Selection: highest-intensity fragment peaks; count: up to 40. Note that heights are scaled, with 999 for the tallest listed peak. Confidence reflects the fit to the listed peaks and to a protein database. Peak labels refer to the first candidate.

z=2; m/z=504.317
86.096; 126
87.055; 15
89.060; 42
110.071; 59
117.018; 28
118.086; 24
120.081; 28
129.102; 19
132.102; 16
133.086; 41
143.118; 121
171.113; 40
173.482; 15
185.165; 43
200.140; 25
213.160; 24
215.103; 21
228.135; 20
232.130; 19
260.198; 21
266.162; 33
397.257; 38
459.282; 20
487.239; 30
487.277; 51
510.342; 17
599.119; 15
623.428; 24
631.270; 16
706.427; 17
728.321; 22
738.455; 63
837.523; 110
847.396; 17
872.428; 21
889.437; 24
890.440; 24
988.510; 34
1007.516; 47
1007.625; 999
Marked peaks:
y1 +L 132.102
y2 +K 260.198
y3 +H 397.257
y4 +L 510.342
y5 +I 623.428
y6 +D 738.455
y7 +V 837.523
b2 +GI 171.113
a2 143.118
parent 1007.625
imm L/I 86.096
imm H 110.071
Suggested sequence: GIVDILHKL (prob. 0.99)
Mods: none
Elemental formula: C47H82N12O12
Monoisotopic mass: 1006.6175 Da
Matched intensity: 69%
Protein's organism: Homo sapiens
Neutral mass: 1006.619 Da
Residues the ladder does not order: G1-I2

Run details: The sample originates from Homo sapiens. Recorded for this sample: run type: fraction series; strain: SK-N-MC expressing HLA-A*02:01; material: cells; health: Ewing sarcoma; treatment: untreated; extract: HLA class I peptides (bb7.2 immunoprecipitation); fraction: 4. No protease digestion was performed before the peptides were measured. Spectrometer: Orbitrap Fusion.